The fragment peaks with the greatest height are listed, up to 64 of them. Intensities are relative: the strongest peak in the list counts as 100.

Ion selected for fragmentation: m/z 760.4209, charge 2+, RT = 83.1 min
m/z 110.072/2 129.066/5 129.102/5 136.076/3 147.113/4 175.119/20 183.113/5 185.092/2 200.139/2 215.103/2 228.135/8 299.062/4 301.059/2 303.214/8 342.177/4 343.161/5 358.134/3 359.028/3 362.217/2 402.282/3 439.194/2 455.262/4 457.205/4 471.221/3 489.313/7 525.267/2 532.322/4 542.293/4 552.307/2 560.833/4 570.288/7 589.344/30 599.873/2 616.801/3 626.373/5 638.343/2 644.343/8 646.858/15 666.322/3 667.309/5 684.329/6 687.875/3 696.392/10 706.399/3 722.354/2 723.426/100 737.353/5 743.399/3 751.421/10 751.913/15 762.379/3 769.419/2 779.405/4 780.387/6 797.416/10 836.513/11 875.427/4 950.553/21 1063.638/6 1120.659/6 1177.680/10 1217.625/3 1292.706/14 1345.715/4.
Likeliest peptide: GAVDGGLNIPHSVKR, firm
Error: +0.4 ppm | Bonds covered: 13 of 14 | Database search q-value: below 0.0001 | Protein: Large ribosomal subunit protein uL18 (RpL5, Q9W5R8) | Position in protein: 165-179 | Observed mass: 1518.827 Da | Stretches of unproven order: G1-A2
Peak annotations: 110.072: imm(H), 129.066: b(2), 175.119: y(1), 200.139: a(3), 215.103: internal VD, 228.135: b(3), 303.214: y(2), 342.177: internal GGLN, 343.161: b(4), 402.282: y(3), 439.194: b(6)-H2O, 457.205: b(6), 489.313: y(4), 532.322: y(9) 2+, 542.293: a(7), 560.833: y(10) 2+, 570.288: b(7), 589.344: y(11) 2+, 626.373: y(5), 638.343: y(12)-NH3 2+, 646.858: y(12) 2+, 666.322: b(8)-H2O, 667.309: b(8)-NH3, 684.329: b(8), 687.875: y(13)-NH3 2+, 696.392: y(13) 2+, 706.399: y(6)-NH3, 723.426: y(6), 751.421: prec-H2O 2+, 751.913: prec-NH3 2+, 769.419: a(9), 779.405: b(9)-H2O, 780.387: b(9)-NH3, 797.416: b(9), 836.513: y(7), 950.553: y(8), 1063.638: y(9), 1120.659: y(10), 1177.680: y(11), 1217.625: b(13), 1292.706: y(12), 1345.715: b(14)

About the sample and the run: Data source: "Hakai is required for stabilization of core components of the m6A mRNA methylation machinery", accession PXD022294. Biological source: Drosophila melanogaster. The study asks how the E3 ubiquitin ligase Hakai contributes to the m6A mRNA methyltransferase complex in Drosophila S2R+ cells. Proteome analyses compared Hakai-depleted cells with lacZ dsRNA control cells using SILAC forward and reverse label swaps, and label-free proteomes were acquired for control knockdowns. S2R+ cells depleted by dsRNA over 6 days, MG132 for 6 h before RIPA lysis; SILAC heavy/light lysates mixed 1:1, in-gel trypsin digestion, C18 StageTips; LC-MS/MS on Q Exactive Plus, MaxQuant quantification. Sample details: strain: S2R+; material: cells; genotype: control knockdown (lacZ dsRNA). The peptides result from digestion with trypsin. The fragmentation method was HCD, and the measurements were made on Q Exactive Plus.